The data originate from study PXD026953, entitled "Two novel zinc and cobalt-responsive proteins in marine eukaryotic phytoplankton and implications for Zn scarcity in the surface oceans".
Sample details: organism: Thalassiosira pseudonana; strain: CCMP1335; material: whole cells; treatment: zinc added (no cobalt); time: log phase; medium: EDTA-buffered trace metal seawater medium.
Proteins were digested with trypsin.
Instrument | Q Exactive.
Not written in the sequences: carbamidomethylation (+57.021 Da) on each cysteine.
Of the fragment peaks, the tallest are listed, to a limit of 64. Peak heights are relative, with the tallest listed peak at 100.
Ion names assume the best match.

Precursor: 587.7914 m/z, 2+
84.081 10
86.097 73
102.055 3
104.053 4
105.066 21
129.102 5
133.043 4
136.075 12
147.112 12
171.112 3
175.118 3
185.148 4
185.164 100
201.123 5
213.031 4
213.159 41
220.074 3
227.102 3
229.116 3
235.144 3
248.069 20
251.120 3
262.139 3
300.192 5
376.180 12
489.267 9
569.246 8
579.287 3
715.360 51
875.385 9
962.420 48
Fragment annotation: 185.164 -> a2, 86.097 -> immonium L/I, 715.360 -> y6, 962.420 -> y8, 213.159 -> b2, 248.069 -> int(SC), 376.180 -> y3, 147.112 -> y1, 84.081 -> immonium K-NH3, 875.385 -> y7, 489.267 -> y4, 129.102 -> y1-H2O, 300.192 -> b3, 133.043 -> immonium C(cam), 227.102 -> int(PE), 220.074 -> int(SC-CO), 579.287 -> parent-NH3^2, 102.055 -> immonium E, 262.139 -> y2
Plausible peptides:
#1 LVSCPEINDK	near certain
PTMs: only the fixed ones
Formula: C49H83N13O18S
Calculated monoisotopic mass: 1173.5700 Da
Precursor mass error: -1.5 ppm
Matched intensity: 85%
Bond coverage: 7 of 9
Protein: Long-chain-fatty-acid--CoA ligase (ACS1, B8BRF3)
Protein positions: 341-350
Measured neutral mass: 1173.568 Da
Order taken from the database: L1-V2, P5-E6